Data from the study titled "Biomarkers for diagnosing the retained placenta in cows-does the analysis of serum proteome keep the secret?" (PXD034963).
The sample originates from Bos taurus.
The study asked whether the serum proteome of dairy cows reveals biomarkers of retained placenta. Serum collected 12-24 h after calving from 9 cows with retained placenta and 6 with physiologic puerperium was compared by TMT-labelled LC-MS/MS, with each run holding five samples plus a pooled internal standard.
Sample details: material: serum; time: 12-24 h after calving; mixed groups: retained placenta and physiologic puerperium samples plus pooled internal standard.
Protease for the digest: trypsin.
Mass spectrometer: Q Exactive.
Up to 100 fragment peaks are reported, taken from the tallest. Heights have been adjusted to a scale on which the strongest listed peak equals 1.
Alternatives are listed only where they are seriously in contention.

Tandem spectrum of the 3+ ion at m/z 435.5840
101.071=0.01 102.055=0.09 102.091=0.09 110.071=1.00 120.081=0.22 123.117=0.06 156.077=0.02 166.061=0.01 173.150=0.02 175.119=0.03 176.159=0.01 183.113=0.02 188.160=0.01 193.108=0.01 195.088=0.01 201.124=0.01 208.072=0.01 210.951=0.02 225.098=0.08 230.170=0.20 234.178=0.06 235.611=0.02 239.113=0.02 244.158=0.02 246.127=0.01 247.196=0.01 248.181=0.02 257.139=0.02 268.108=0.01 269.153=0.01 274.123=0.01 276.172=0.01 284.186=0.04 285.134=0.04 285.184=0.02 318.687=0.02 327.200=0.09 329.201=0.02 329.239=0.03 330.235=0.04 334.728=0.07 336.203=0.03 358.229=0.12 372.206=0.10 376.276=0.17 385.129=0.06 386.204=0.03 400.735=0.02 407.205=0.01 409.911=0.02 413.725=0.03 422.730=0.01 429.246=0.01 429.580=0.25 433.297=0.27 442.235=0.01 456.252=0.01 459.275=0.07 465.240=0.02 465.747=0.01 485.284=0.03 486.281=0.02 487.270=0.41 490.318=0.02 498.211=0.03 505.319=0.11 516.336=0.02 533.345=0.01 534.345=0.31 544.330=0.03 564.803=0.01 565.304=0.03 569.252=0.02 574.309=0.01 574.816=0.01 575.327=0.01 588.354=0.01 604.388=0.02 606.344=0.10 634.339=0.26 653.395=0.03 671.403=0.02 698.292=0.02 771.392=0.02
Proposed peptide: [TMT6plex]-QEFHTGK[TMT6plex]
Reliability: near certain
Mods: a TMT 6/10/11-plex tag on the N-terminus and a TMT 6/10/11-plex tag on K7 | Molecular formula: C53[13C]8H95N13[15N]2O16 | Monoisotopic mass: 1303.7290 Da | Share of listed intensity explained: 73% | Protein's organism: Bos taurus | Order not shown by the fragments: none
Fragment ions: imm Q at 101.071 | imm E at 102.055 | imm H at 110.071 | imm F at 120.081 | intact tag at 230.170 | internal HT at 239.113 | internal FH-CO at 257.139 | internal FH at 285.134 | y4-H2O 2+ at 327.200 | a1 at 330.235 | y4 2+ at 336.203 | b1 at 358.229 | y1 at 376.276 | b4 2+ at 386.204 | y5-H2O 2+ at 400.735 | precursor-H2O 3+ at 429.580 | y2 at 433.297 | a2 at 459.275 | b6 2+ at 465.240 | y6-NH3 2+ at 465.747 | b2 at 487.270 | y3-H2O at 516.336 | y3 at 534.345 | a3 at 606.344 | b3 at 634.339 | y4-H2O at 653.395 | y4 at 671.403 | b4 at 771.392